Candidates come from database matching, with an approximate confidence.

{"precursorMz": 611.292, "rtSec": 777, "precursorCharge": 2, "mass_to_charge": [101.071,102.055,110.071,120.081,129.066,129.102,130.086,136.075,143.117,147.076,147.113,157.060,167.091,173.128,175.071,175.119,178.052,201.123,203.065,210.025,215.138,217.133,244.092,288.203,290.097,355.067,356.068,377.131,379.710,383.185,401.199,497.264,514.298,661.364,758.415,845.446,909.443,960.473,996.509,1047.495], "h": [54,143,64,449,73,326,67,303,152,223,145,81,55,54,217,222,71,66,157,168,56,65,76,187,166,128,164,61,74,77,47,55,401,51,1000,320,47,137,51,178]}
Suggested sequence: SSSDSPFPELR - high
Mods: none
Chemical formula: C52H80N14O20
Theoretical neutral mass: 1220.5673 Da
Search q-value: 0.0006
Organism: Dictyostelium discoideum
Residues the ladder does not order: P8-E9
Annotation:
m/z 175.119: y1
m/z 288.203: y2
m/z 514.298: y4
m/z 661.364: y5
m/z 758.415: y6
m/z 379.710: y6(2+)
m/z 845.446: y7
m/z 960.473: y8
m/z 1047.495: y9
m/z 175.071: b2
m/z 377.131: b4
m/z 497.264: y4-17
m/z 157.060: b2-18
m/z 244.092: b3-18
m/z 147.076: a2
m/z 203.065: int(SD)
m/z 290.097: int(SSD)
m/z 102.055: imm. E
m/z 120.081: imm. F

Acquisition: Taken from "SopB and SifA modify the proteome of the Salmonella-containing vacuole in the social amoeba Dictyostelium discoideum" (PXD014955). The study covers Dictyostelium discoideum and Salmonella enterica subsp. enterica serovar Typhimurium str. 14028S. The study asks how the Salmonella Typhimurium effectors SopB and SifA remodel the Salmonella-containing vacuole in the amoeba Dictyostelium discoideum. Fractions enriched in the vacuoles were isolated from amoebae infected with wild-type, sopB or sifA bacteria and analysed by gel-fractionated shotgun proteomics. Proteins were subjected to digestion with trypsin. Setup: Q Exactive, HCD.